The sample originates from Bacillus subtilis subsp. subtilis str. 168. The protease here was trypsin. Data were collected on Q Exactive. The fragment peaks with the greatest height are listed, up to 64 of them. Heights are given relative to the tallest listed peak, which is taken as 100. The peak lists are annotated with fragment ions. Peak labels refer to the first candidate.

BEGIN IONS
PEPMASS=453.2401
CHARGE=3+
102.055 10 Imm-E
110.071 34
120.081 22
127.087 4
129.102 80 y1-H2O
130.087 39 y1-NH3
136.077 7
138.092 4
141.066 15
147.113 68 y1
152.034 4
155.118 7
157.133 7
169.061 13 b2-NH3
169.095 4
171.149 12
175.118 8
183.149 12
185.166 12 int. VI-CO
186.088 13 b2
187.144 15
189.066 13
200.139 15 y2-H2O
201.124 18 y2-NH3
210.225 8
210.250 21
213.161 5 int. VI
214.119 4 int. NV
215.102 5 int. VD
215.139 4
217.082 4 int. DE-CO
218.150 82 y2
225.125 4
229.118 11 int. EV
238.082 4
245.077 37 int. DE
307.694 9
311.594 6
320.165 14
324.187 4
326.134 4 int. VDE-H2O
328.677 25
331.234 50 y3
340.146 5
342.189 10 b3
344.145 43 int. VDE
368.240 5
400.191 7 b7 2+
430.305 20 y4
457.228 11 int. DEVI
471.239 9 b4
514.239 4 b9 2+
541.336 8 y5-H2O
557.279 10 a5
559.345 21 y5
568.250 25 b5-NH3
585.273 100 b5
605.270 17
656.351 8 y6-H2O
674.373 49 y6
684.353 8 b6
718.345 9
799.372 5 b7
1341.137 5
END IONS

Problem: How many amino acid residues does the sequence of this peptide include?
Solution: Its length is 12 residues.

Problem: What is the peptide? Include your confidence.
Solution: ANRENVDEVIAK
Chance of being right: 99%

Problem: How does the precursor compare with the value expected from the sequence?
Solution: The mass error is -0.9 ppm, as the calculated m/z is 453.2405.

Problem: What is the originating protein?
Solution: Pyrimidine-nucleoside phosphorylase (pdp, P39142), residues 399 to 410.

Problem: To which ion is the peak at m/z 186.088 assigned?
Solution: At m/z 186.088: b2, corresponding to the first 2 residues (AN), charge 1+.